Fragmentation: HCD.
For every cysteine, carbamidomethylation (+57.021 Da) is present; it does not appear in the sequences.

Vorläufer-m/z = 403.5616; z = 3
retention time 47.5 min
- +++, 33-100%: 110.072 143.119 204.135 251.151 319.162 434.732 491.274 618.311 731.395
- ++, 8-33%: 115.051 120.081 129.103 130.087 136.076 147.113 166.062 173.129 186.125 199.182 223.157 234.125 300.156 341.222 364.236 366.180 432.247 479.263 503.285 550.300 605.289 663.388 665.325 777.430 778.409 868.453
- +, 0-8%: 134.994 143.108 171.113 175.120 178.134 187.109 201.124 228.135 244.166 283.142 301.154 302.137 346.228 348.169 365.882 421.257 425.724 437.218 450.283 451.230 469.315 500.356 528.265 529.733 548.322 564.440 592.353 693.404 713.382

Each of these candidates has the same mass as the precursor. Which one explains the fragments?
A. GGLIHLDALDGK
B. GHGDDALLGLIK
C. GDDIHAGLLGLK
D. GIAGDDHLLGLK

Answer A: GGLIHLDALDGK. Count of matched b and y ions: 14 for A, 1 for B, 1 for C and 2 for D.

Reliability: 99%
Labelled peaks:
imm H 110.072
b2 115.051
y1-H2O 129.103
y1-NH3 130.087
internal-GL-CO 143.119
y1 147.113
internal-GL 171.113
y2-H2O 186.125
y2-NH3 187.109
y2 204.135
internal-IH-CO 223.157
b3 228.135
internal-IH 251.151
internal-LDA 300.156
y3-H2O 301.154
y3-NH3 302.137
y3 319.162
b4 341.222
internal-LIH 364.236
internal-HLD 366.180
internal-GLIH 421.257
y8-H2O^2 425.724
y4 432.247
y8^2 434.732
internal-HLDA 437.218
internal-IHLD 479.263
y9^2 491.274
y5 503.285
y6 618.311
y7-H2O 713.382
y7 731.395
b8 777.430
y8 868.453